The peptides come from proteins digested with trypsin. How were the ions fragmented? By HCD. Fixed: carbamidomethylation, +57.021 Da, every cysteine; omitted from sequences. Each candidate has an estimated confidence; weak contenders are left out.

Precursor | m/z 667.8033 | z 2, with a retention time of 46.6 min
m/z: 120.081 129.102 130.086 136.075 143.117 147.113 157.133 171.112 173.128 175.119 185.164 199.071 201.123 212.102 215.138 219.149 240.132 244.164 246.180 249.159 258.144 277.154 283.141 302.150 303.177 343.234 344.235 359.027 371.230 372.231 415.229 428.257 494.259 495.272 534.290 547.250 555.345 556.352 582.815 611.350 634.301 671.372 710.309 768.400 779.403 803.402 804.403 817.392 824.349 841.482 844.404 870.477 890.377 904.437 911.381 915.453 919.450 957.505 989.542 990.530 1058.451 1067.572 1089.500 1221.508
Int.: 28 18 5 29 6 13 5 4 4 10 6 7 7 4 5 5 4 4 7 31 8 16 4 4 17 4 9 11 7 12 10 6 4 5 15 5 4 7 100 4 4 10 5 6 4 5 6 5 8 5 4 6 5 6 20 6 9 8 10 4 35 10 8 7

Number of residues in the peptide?
Residues: 10.

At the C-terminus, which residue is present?
Arginine (R)

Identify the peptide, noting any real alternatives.
IYFSNYEDQR (99%)

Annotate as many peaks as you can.
- 1058.451: y8
- 249.159: a2
- 136.075: imm. Y
- 120.081: imm. F
- 911.381: y7
- 303.177: y2
- 277.154: b2
- 175.119: y1
- 824.349: y6
- 1221.508: y9
- 710.309: y5
- 547.250: y4

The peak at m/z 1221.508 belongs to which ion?
Ion: y9. m/z: 1221.508. Corresponds to the last 9 residues (YFSNYEDQR), charge 1+.

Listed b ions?
b2.